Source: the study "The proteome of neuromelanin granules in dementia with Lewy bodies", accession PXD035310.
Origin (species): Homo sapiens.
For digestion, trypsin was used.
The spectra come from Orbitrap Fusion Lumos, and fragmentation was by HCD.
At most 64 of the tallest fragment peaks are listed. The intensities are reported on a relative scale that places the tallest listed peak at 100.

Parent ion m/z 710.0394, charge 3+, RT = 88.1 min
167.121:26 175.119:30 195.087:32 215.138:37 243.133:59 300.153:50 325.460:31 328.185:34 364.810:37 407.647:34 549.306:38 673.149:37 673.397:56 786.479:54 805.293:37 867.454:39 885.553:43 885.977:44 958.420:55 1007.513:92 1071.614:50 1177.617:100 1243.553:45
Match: GHYTEGAELVDAVLD(+57.02)VVRK
Estimated confidence: very low
Peak identities: y5 673.397, y6 786.479, y7 885.553, y9 1071.614, y16++ 885.977, b2 195.087, b9 958.420, b12 1243.553, int LVD 328.185